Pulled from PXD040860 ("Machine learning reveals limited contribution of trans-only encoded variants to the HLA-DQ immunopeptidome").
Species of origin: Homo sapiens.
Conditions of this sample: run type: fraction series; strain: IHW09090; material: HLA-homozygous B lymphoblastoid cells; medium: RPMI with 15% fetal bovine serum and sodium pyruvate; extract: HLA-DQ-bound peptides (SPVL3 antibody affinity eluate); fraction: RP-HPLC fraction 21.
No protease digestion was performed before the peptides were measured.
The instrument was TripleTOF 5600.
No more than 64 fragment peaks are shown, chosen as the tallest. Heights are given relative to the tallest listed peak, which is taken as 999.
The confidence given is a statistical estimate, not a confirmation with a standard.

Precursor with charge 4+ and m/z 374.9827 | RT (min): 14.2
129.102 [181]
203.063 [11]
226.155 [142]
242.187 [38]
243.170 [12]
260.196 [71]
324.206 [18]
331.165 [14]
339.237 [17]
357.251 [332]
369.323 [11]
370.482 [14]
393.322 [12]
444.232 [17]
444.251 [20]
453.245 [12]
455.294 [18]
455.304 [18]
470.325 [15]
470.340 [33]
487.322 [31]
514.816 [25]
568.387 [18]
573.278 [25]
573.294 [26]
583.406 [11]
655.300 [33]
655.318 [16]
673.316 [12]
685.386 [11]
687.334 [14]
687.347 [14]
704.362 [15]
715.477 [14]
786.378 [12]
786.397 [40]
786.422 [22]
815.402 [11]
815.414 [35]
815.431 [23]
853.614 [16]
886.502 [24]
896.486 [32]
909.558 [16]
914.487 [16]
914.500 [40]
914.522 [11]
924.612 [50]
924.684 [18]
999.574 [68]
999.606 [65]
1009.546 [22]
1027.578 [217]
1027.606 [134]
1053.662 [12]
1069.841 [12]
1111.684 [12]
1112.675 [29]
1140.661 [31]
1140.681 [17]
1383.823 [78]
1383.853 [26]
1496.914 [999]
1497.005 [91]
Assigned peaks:
* 260.196 = y(2)
* 357.251 = y(3)
* 470.340 = y(4)
* 924.612 = y(9)
* 1053.662 = y(10)
* 1383.823 = y(13)
* 242.187 = b(2)
* 444.251 = b(4)
* 573.294 = b(5)
* 687.334 = b(7)
* 815.431 = b(8)
* 914.500 = b(9)
* 1027.578 = b(10)
* 1140.661 = b(11)
* 243.170 = y(2)-NH3
* 896.486 = b(9)-H2O
* 886.502 = a(9)
* 1112.675 = a(11)
* 370.482 = parent-H2O⁴⁺
* 1496.914 = parent
* 331.165 = internal-KSD
Best candidate: LKSDEGGKVLLPKL
Assignment confidence: 99%
Mods: none | Precursor error: +2.9 ppm | Explained intensity: 61% | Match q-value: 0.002 | Protein's organism: Homo sapiens | Order not fixed by the main ion series: S3-D4, K13-L14